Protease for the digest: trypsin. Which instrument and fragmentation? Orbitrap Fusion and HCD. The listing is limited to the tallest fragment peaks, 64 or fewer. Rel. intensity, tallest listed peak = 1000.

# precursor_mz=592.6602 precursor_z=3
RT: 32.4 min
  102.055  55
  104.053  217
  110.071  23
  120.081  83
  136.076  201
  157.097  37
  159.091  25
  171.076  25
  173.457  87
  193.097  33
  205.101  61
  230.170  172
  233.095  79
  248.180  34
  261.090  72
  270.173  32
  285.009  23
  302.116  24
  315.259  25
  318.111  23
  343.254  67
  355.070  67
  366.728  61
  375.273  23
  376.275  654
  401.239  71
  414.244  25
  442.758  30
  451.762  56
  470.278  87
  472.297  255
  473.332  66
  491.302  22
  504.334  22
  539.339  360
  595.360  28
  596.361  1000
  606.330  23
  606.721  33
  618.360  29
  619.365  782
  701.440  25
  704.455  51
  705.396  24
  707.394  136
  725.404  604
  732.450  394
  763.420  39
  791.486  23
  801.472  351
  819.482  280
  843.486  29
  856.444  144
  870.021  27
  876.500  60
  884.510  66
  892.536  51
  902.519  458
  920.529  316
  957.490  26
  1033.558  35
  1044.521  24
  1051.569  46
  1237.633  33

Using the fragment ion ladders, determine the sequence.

At charge 3+, a precursor m/z of 592.6602 gives a neutral mass of 1774.959 Da.

Start at 19.018 (water plus a proton) and follow the y series from the C-terminus:
y1 376.275: +357.257 = K(+229.16)
y2 539.339: +163.064 = Y
y3 596.361: +57.022 = G
y4 725.404: +129.043 = E
y5 856.444: +131.040 = M
y6 957.490: +101.046 = T
y7 1044.521: +87.031 = S
Beyond the last y ion, up to the whole peptide (MH+): 731.45 = a stretch that the mass alone does not identify

Stepping through the b ions from the N-terminus, beginning from a proton (1.007):
b1 343.254: +342.247 = L/I with the terminal +229.16
b2 472.297: +129.043 = E
b3 619.365: +147.068 = F
b4 732.450: +113.085 = L/I
b5 819.482: +87.032 = S
b6 920.529: +101.047 = T
b7 1051.569: +131.040 = M
b ion 1237.633: +186.064 = possibly W, or A + D, or E + G
Remainder from the last b ion to MH+ minus water: 520.32 = possibly K(+229.16) + Y

Calculated mass 1774.958 Da; matched peptide (tmt)-IEFISTMEGYK(tmt). Note that the steps do not separate L from I.

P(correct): 99%
Peak labels:
| m/z | ion |
|---|---|
| 102.06 | E immonium |
| 104.05 | M immonium |
| 120.08 | F immonium |
| 136.08 | Y immonium |
| 205.10 | internal TM-CO |
| 230.17 | whole tag |
| 233.10 | internal TM |
| 261.09 | internal ME |
| 270.17 | y(2)++ |
| 315.26 | a(1)+ |
| 318.11 | internal MEG |
| 343.25 | b(1)+ |
| 376.28 | y(1)+ |
| 472.30 | b(2)+ |
| 539.34 | y(2)+ |
| 596.36 | y(3)+ |
| 619.37 | b(3)+ |
| 704.46 | a(4)+ |
| 707.39 | y(4)-H2O+ |
| 725.40 | y(4)+ |
| 732.45 | b(4)+ |
| 791.49 | a(5)+ |
| 801.47 | b(5)-H2O+ |
| 819.48 | b(5)+ |
| 856.44 | y(5)+ |
| 892.54 | a(6)+ |
| 902.52 | b(6)-H2O+ |
| 920.53 | b(6)+ |
| 957.49 | y(6)+ |
| 1033.56 | b(7)-H2O+ |
| 1044.52 | y(7)+ |
| 1051.57 | b(7)+ |
| 1237.63 | b(9)+ |